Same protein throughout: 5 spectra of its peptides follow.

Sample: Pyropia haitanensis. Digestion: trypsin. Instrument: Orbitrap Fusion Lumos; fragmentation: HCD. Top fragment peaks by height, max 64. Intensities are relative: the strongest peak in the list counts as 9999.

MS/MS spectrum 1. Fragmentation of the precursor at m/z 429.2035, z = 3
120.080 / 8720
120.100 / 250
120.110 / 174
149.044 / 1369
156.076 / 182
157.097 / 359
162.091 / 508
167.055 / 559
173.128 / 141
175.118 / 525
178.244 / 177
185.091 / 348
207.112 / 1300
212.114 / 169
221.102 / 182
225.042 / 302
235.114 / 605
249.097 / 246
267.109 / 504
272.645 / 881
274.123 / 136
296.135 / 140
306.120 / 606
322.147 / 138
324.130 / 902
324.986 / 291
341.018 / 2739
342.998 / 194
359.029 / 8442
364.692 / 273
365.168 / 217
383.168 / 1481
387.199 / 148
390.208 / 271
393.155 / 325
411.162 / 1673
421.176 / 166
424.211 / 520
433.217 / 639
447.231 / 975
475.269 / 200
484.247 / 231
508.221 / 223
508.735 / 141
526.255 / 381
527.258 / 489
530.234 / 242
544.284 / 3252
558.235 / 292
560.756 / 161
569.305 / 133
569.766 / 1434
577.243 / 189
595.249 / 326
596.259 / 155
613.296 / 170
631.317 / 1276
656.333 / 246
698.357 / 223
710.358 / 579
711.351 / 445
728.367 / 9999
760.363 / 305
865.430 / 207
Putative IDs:
#1 FSGEHPSPGGSAR (confidence 99%)
Fragment ions:
120.080 / 8720 (immonium F)
120.100 / 250 (?)
120.110 / 174 (?)
149.044 / 1369 (?)
156.076 / 182 (?)
157.097 / 359 (internal PS-CO)
162.091 / 508 (?)
167.055 / 559 (?)
173.128 / 141 (?)
175.118 / 525 (y1)
178.244 / 177 (?)
185.091 / 348 (internal PS)
207.112 / 1300 (a2)
212.114 / 169 (?)
221.102 / 182 (?)
225.042 / 302 (?)
235.114 / 605 (?)
249.097 / 246 (internal EH-H2O)
267.109 / 504 (internal EH)
272.645 / 881 (y6++)
274.123 / 136 (b3-H2O)
296.135 / 140 (?)
306.120 / 606 (internal GEH-H2O)
322.147 / 138 (?)
324.130 / 902 (internal GEH)
324.986 / 291 (?)
341.018 / 2739 (?)
342.998 / 194 (?)
359.029 / 8442 (?)
364.692 / 273 (y8++)
365.168 / 217 (?)
383.168 / 1481 (?)
387.199 / 148 (?)
390.208 / 271 (y4)
393.155 / 325 (?)
411.162 / 1673 (internal SGEH)
421.176 / 166 (b4)
424.211 / 520 (y9-H2O++)
433.217 / 639 (y9++)
447.231 / 975 (y5)
475.269 / 200 (?)
484.247 / 231 (?)
508.221 / 223 (?)
508.735 / 141 (?)
526.255 / 381 (y11++)
527.258 / 489 (y6-NH3)
530.234 / 242 (a5)
544.284 / 3252 (y6)
558.235 / 292 (b5)
560.756 / 161 (y12-H2O++)
569.305 / 133 (?)
569.766 / 1434 (y12++)
577.243 / 189 (?)
595.249 / 326 (?)
596.259 / 155 (?)
613.296 / 170 (y7-H2O)
631.317 / 1276 (y7)
656.333 / 246 (?)
698.357 / 223 (?)
710.358 / 579 (y8-H2O)
711.351 / 445 (y8-NH3)
728.367 / 9999 (y8)
760.363 / 305 (?)
865.430 / 207 (y9)

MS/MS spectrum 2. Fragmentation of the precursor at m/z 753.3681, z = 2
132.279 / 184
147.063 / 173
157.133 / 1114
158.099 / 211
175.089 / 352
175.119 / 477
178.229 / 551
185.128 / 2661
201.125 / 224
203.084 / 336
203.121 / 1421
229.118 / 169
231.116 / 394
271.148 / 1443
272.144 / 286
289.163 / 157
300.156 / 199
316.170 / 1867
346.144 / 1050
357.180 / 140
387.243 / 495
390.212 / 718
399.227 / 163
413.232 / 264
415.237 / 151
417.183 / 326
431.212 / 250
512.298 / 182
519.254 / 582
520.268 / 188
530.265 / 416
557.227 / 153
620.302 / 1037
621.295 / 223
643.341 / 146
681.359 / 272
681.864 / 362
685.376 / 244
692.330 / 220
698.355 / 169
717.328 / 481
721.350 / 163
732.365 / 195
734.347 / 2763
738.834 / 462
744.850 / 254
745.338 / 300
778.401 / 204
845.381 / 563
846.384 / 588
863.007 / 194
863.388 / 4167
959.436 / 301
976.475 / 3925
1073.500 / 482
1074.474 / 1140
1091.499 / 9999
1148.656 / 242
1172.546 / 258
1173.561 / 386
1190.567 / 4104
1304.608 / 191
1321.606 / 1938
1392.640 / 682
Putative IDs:
#1 LAMVDLENTETNR (confidence 99%)
Fragment ions:
132.279 / 184 (?)
147.063 / 173 (?)
157.133 / 1114 (a2)
158.099 / 211 (?)
175.089 / 352 (internal AM-CO)
175.119 / 477 (y1)
178.229 / 551 (?)
185.128 / 2661 (b2)
201.125 / 224 (internal DL-CO)
203.084 / 336 (internal AM)
203.121 / 1421 (internal MV-CO)
229.118 / 169 (internal DL)
231.116 / 394 (internal MV)
271.148 / 1443 (?)
272.144 / 286 (?)
289.163 / 157 (y2)
300.156 / 199 (?)
316.170 / 1867 (b3)
346.144 / 1050 (internal MVD)
357.180 / 140 (internal LEN)
387.243 / 495 (a4)
390.212 / 718 (y3)
399.227 / 163 (?)
413.232 / 264 (?)
415.237 / 151 (b4)
417.183 / 326 (internal AMVD)
431.212 / 250 (?)
512.298 / 182 (?)
519.254 / 582 (y4)
520.268 / 188 (?)
530.265 / 416 (b5)
557.227 / 153 (?)
620.302 / 1037 (y5)
621.295 / 223 (?)
643.341 / 146 (?)
681.359 / 272 (?)
681.864 / 362 (?)
685.376 / 244 (?)
692.330 / 220 (?)
698.355 / 169 (?)
717.328 / 481 (?)
721.350 / 163 (?)
732.365 / 195 (?)
734.347 / 2763 (y6)
738.834 / 462 (?)
744.850 / 254 (precursor-NH3++)
745.338 / 300 (?)
778.401 / 204 (?)
845.381 / 563 (y7-H2O)
846.384 / 588 (y7-H2O 13C)
863.007 / 194 (?)
863.388 / 4167 (y7)
959.436 / 301 (y8-NH3)
976.475 / 3925 (y8)
1073.500 / 482 (?)
1074.474 / 1140 (y9-NH3)
1091.499 / 9999 (y9)
1148.656 / 242 (?)
1172.546 / 258 (y10-H2O)
1173.561 / 386 (?)
1190.567 / 4104 (y10)
1304.608 / 191 (?)
1321.606 / 1938 (y11)
1392.640 / 682 (y12)

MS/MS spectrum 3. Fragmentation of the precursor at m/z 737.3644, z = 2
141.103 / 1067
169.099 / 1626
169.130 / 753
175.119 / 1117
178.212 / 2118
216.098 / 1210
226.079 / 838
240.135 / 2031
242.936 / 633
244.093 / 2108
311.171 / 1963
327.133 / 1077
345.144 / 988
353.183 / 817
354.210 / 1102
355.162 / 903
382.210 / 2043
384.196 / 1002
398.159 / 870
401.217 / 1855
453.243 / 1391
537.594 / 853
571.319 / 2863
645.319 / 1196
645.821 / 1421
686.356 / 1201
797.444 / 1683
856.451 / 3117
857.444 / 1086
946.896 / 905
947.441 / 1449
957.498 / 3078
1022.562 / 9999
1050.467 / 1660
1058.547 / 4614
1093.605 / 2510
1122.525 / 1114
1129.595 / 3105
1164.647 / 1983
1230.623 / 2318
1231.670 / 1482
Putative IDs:
#1 NETATTGLDGLPER (confidence 99%)
Fragment ions:
141.103 / 1067 (?)
169.099 / 1626 (?)
169.130 / 753 (?)
175.119 / 1117 (y1)
178.212 / 2118 (?)
216.098 / 1210 (a2)
226.079 / 838 (b2-H2O)
240.135 / 2031 (?)
242.936 / 633 (?)
244.093 / 2108 (b2)
311.171 / 1963 (?)
327.133 / 1077 (b3-H2O)
345.144 / 988 (b3)
353.183 / 817 (?)
354.210 / 1102 (?)
355.162 / 903 (?)
382.210 / 2043 (?)
384.196 / 1002 (?)
398.159 / 870 (?)
401.217 / 1855 (y3)
453.243 / 1391 (?)
537.594 / 853 (?)
571.319 / 2863 (y5)
645.319 / 1196 (?)
645.821 / 1421 (?)
686.356 / 1201 (?)
797.444 / 1683 (?)
856.451 / 3117 (y8)
857.444 / 1086 (?)
946.896 / 905 (?)
947.441 / 1449 (?)
957.498 / 3078 (y9)
1022.562 / 9999 (?)
1050.467 / 1660 (?)
1058.547 / 4614 (y10)
1093.605 / 2510 (?)
1122.525 / 1114 (?)
1129.595 / 3105 (y11)
1164.647 / 1983 (?)
1230.623 / 2318 (y12)
1231.670 / 1482 (?)

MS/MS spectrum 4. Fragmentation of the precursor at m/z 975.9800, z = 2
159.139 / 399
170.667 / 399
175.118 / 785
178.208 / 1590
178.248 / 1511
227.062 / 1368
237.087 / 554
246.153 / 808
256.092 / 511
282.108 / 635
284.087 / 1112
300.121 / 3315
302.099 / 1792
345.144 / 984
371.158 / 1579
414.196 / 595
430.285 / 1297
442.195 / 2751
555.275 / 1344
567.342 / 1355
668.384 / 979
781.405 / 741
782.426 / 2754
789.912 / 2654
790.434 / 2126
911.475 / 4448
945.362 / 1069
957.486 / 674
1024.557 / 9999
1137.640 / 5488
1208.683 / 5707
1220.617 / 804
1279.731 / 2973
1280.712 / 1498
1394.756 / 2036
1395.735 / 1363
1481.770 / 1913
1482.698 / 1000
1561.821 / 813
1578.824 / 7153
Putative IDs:
#1 EDGAPSDAAILENTHALAR (confidence 99%)
Fragment ions:
159.139 / 399 (?)
170.667 / 399 (?)
175.118 / 785 (y1)
178.208 / 1590 (?)
178.248 / 1511 (?)
227.062 / 1368 (b2-H2O)
237.087 / 554 (?)
246.153 / 808 (y2)
256.092 / 511 (?)
282.108 / 635 (internal PSD-H2O)
284.087 / 1112 (b3-H2O)
300.121 / 3315 (internal PSD)
302.099 / 1792 (b3)
345.144 / 984 (?)
371.158 / 1579 (internal APSD)
414.196 / 595 (?)
430.285 / 1297 (y4)
442.195 / 2751 (internal PSDAA)
555.275 / 1344 (internal PSDAAI)
567.342 / 1355 (y5)
668.384 / 979 (y6)
781.405 / 741 (y15-NH3++)
782.426 / 2754 (y7)
789.912 / 2654 (y15++)
790.434 / 2126 (?)
911.475 / 4448 (y8)
945.362 / 1069 (?)
957.486 / 674 (?)
1024.557 / 9999 (y9)
1137.640 / 5488 (y10)
1208.683 / 5707 (y11)
1220.617 / 804 (?)
1279.731 / 2973 (y12)
1280.712 / 1498 (?)
1394.756 / 2036 (y13)
1395.735 / 1363 (?)
1481.770 / 1913 (y14)
1482.698 / 1000 (?)
1561.821 / 813 (y15-NH3)
1578.824 / 7153 (y15)

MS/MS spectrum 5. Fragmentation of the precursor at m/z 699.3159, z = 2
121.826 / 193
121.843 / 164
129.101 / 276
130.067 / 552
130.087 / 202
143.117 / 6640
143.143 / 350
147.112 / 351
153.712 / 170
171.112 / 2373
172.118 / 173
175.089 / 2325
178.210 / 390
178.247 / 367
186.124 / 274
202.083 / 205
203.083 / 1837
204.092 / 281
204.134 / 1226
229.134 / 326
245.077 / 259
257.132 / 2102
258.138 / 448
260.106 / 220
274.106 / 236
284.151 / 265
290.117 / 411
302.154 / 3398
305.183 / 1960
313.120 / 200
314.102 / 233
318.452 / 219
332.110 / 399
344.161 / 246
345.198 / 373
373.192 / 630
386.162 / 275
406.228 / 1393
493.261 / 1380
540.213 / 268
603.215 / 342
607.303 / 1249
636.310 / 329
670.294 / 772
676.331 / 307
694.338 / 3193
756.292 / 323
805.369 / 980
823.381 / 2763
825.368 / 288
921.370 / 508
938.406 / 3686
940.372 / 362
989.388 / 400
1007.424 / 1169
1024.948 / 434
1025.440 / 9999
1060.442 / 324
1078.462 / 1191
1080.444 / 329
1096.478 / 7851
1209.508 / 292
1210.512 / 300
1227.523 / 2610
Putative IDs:
#1 GIMASDESNSTTGK (confidence 99%)
Fragment ions:
121.826 / 193 (?)
121.843 / 164 (?)
129.101 / 276 (y1-H2O)
130.067 / 552 (?)
130.087 / 202 (y1-NH3)
143.117 / 6640 (a2)
143.143 / 350 (?)
147.112 / 351 (y1)
153.712 / 170 (?)
171.112 / 2373 (b2)
172.118 / 173 (b2 13C)
175.089 / 2325 (internal MA-CO)
178.210 / 390 (?)
178.247 / 367 (?)
186.124 / 274 (y2-H2O)
202.083 / 205 (internal SN)
203.083 / 1837 (internal MA)
204.092 / 281 (?)
204.134 / 1226 (y2)
229.134 / 326 (?)
245.077 / 259 (internal DE)
257.132 / 2102 (?)
258.138 / 448 (?)
260.106 / 220 (?)
274.106 / 236 (internal ASD)
284.151 / 265 (?)
290.117 / 411 (internal MAS)
302.154 / 3398 (b3)
305.183 / 1960 (y3)
313.120 / 200 (?)
314.102 / 233 (?)
318.452 / 219 (?)
332.110 / 399 (internal SDE)
344.161 / 246 (?)
345.198 / 373 (a4)
373.192 / 630 (b4)
386.162 / 275 (?)
406.228 / 1393 (y4)
493.261 / 1380 (y5)
540.213 / 268 (?)
603.215 / 342 (?)
607.303 / 1249 (y6)
636.310 / 329 (?)
670.294 / 772 (?)
676.331 / 307 (y7-H2O)
694.338 / 3193 (y7)
756.292 / 323 (?)
805.369 / 980 (y8-H2O)
823.381 / 2763 (y8)
825.368 / 288 (?)
921.370 / 508 (y9-NH3)
938.406 / 3686 (y9)
940.372 / 362 (?)
989.388 / 400 (?)
1007.424 / 1169 (y10-H2O)
1024.948 / 434 (?)
1025.440 / 9999 (y10)
1060.442 / 324 (?)
1078.462 / 1191 (y11-H2O)
1080.444 / 329 (?)
1096.478 / 7851 (y11)
1209.508 / 292 (y12-H2O)
1210.512 / 300 (y12-NH3)
1227.523 / 2610 (y12)

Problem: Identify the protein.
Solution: Uncharacterized protein (I4F81_005438, A0ACC3BYT9, Pyropia yezoensis).

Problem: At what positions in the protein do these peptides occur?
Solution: GIMASDESNSTTGK (79-92), LAMVDLENTETNR (94-106), NETATTGLDGLPER (170-183), EDGAPSDAAILENTHALAR (206-224), FSGEHPSPGGSAR (396-408).

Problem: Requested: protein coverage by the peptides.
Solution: The protein has 416 residues and they cover 73 of them (18%).